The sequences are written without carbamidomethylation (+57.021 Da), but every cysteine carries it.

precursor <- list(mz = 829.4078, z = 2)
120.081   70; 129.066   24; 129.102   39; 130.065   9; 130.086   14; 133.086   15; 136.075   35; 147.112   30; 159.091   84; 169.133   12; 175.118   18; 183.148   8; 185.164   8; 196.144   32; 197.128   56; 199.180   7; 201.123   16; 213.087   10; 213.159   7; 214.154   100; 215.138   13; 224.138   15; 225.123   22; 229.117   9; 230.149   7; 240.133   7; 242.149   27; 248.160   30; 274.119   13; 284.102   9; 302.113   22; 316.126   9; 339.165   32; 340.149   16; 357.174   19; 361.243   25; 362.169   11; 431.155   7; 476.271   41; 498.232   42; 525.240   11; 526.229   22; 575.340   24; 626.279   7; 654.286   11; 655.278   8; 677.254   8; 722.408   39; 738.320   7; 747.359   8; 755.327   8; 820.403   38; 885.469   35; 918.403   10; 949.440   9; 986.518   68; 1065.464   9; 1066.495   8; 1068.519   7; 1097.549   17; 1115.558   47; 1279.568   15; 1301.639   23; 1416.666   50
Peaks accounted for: y1 +K 147.112; y2 +T 248.160; y3 +L 361.243; y4 +D 476.271; y5 +V 575.340; y6 +F 722.408; y7 +Y 885.469; y8 +T 986.518; y9 +E 1115.558; y10 +W 1301.639; y11 +D 1416.666; b2 +QI 242.149; b3 +D 357.174; y1-H2O 129.102; y1-NH3 130.086; y2-H2O 230.149; y9-H2O 1097.549; b2-H2O 224.138; b2-NH3 225.123; b3-H2O 339.165; b3-NH3 340.149; b4-H2O 525.240; b4-NH3 526.229; b5-H2O 654.286; b6-H2O 755.327; b7-H2O 918.403; b8-H2O 1065.464; b10-H2O 1279.568; a2 214.154; precursor-H2O²⁺ 820.403; LT-H2O internal 197.128; ID-CO internal 201.123; LT internal 215.138; ID internal 229.117; DW-CO internal 274.119; DW internal 302.113; WE internal 316.126; FVD internal 362.169; DWE internal 431.155; imm(F) 120.081; imm(Y) 136.075; imm(W) 159.091
ID: QIDWETYFVDLTK (confidence 99%)
Modifications: none | Theoretical neutral mass: 1656.8035 Da | Precursor mass error: -1.5 ppm | Order not fixed by the main ion series: Q1-I2

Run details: The sample was sourced from Nasonia vitripennis. Digestion was done with trypsin. The mass spectrometer was Q Exactive HF.